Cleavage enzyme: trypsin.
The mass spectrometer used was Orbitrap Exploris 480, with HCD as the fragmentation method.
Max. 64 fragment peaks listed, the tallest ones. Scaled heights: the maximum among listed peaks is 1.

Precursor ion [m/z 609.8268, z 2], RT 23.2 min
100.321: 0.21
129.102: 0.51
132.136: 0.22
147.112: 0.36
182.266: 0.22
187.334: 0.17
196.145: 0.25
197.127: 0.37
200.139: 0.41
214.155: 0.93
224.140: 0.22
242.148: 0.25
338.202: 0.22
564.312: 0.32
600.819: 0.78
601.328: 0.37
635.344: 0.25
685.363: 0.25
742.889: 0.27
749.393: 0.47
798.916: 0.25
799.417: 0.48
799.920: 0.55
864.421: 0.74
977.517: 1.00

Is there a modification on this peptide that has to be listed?
The answer is no.

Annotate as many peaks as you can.
147.112 -> y1, 564.312 -> y5, 635.344 -> y6, 749.393 -> y7, 864.421 -> y8, 977.517 -> y9, 242.148 -> b2, 129.102 -> y1-H2O, 224.140 -> b2-H2O, 338.202 -> b3-NH3, 214.155 -> a2, 600.819 -> prec-H2O++

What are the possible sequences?
1. QLLDNAGFNVK (99%)

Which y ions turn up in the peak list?
y1, y5, y6, y7, y8 and y9.

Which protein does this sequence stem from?
sn-glycerol-1-phosphate dehydrogenase (CPZ25_014105, A0A4P9C9Y8), residues 72 to 82.